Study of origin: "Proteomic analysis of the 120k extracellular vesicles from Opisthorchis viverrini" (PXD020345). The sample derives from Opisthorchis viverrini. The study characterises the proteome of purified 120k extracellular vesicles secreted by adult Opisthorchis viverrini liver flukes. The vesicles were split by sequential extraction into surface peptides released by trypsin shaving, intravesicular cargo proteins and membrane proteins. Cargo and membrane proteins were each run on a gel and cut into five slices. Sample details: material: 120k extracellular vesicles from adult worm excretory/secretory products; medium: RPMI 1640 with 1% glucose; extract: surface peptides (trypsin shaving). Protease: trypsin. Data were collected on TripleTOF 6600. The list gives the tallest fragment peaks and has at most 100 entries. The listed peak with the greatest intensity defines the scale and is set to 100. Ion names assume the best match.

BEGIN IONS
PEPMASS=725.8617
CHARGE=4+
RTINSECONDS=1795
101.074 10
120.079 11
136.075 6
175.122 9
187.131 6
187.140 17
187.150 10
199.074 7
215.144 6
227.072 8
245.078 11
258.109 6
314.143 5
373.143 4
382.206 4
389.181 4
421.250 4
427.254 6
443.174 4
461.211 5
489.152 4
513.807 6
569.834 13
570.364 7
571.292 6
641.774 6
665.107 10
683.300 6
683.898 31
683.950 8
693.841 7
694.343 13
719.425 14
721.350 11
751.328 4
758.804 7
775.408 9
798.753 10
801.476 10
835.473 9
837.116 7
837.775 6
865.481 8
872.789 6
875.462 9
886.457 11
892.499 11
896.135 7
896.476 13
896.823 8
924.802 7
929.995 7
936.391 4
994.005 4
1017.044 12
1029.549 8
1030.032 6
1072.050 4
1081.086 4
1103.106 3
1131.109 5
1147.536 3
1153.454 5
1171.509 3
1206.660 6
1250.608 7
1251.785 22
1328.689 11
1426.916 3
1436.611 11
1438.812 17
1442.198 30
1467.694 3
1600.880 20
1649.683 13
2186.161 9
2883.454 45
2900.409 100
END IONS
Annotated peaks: 120.079: immonium F; 136.075: immonium Y; 175.122: y1+; 245.078: b2+; 569.834: y11++; 641.774: b11-H2O++; 683.898: y13++; 719.425: y14++; 721.350: precursor-H2O++++; 798.753: y22+++; 837.116: y23+++; 865.481: y16++; 929.995: y17++; 994.005: y18++; 1029.549: y19++; 1171.509: b10+; 1251.785: y12+; 1328.689: y24++; 1600.880: y15+; 1649.683: b14+; 2186.161: y20+
Proposed sequence: EDFDAHKAQEEYADLINAARPVGGKR
Conf.: 99%
Mods: none; Chemical formula: C125H194N38O42; Calculated mass: 2899.4213 Da; Precursor mass error: -1.2 ppm; Intensity explained: 30%; Bond coverage: 14 of 25; Neutral mass: 2899.418 Da; Order not shown by the fragments: E1-D2, A5-H6, I16-K25